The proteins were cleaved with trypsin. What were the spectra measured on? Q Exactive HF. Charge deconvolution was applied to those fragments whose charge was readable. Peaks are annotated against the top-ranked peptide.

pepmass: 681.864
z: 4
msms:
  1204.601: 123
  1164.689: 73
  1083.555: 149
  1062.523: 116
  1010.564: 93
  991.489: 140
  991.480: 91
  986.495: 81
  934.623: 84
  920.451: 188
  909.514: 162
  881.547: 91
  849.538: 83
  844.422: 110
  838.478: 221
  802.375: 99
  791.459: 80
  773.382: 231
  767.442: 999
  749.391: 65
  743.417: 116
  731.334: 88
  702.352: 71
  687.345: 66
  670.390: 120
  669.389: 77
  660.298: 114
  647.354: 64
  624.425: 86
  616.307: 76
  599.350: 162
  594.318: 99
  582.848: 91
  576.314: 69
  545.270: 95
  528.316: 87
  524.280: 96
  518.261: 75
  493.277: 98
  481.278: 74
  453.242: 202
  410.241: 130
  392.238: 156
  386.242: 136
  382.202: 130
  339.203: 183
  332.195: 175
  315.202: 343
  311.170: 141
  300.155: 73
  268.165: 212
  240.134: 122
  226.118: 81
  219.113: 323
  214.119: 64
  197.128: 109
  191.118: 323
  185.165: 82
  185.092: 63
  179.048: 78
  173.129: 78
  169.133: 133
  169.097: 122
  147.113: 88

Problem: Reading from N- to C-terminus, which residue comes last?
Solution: K, lysine.

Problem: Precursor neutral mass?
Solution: The expression (m/z − 1.00728) × 4 evaluates to 2723.427 Da.

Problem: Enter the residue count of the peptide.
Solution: 31 residues long.

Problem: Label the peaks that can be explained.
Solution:
* 147.113 = y1 +K
* 315.202 = y3 +PA
* 386.242 = y4 +A
* 528.316 = y6 +AA
* 599.350 = y7 +A
* 670.390 = y8 +A
* 767.442 = y9 +P
* 838.478 = y10 +A
* 909.514 = y11 +A
* 1010.564 = y12 +T
* 219.113 = b2 +AF
* 332.195 = b3 +L
* 518.261 = b5 +AD
* 702.352 = b7 +PS
* 773.382 = b8 +A
* 920.451 = b9 +F
* 991.489 = b10 +A
* 1062.523 = b11 +A
* 1204.601 = b13 +AA
* 191.118 = a2
* 169.097 = internal AP
* 169.133 = internal PV-CO
* 185.092 = internal PS
* 197.128 = internal PV
* 214.119 = internal AAA
* 240.134 = internal AAP
* 268.165 = internal APV
* 300.155 = internal LAD
* 311.170 = internal AAAP
* 339.203 = internal AAPV
* 410.241 = internal PVAAA
* 545.270 = internal PSAFAA

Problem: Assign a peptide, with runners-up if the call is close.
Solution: AFLADPSAFAAAAPVAAATTAAPAAAAAPAK
P(correct): 99%

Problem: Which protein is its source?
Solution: Translational activator GCN1-like protein (H671_4g13390, A0A061I4X0), residues 102 to 132 (shared; other genes: 2).

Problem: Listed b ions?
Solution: b2, b3, b5, b7, b8, b9, b10, b11 and b13.